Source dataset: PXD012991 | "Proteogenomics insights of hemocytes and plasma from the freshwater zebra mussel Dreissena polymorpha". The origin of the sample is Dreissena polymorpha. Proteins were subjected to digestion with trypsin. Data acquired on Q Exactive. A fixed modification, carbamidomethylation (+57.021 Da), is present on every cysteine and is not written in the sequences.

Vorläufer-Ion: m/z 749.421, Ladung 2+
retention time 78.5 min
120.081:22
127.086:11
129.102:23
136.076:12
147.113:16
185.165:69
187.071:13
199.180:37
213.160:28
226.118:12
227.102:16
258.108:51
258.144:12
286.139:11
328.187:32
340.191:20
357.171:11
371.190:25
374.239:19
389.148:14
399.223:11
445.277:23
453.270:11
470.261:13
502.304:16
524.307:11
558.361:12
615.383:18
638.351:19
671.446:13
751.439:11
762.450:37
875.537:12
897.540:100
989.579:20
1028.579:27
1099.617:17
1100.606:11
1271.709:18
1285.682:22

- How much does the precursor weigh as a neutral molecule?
  Multiplying (m/z − 1.00728) by 2 gives a neutral mass of 1496.827 Da.

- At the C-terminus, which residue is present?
  Lysine, i.e. K.

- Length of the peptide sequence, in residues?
  The peptide has 14 residues.

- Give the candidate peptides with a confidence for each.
  LVDAAMPELLANIK
Estimated confidence: 0.99
Other possibilities: none

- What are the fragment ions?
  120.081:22 unassigned
127.086:11 unassigned
129.102:23 y1-H2O
136.076:12 unassigned
147.113:16 y1
185.165:69 a2
187.071:13 int(DA)
199.180:37 unassigned
213.160:28 b2
226.118:12 unassigned
227.102:16 int(PE)
258.108:51 int(DAA)
258.144:12 unassigned
286.139:11 int(VDA)
328.187:32 b3
340.191:20 unassigned
357.171:11 unassigned
371.190:25 unassigned
374.239:19 y3
389.148:14 int(DAAM)
399.223:11 b4
445.277:23 y4
453.270:11 int(PELL)
470.261:13 b5
502.304:16 unassigned
524.307:11 int(PELLA)
558.361:12 y5
615.383:18 unassigned
638.351:19 int(PELLAN)
671.446:13 y6
751.439:11 unassigned
762.450:37 unassigned
875.537:12 unassigned
897.540:100 y8
989.579:20 unassigned
1028.579:27 y9
1099.617:17 y10
1100.606:11 unassigned
1271.709:18 unassigned
1285.682:22 y12

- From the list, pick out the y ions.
  y1, y3, y4, y5, y6, y8, y9, y10 and y12.

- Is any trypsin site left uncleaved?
  Missed cleavages: none.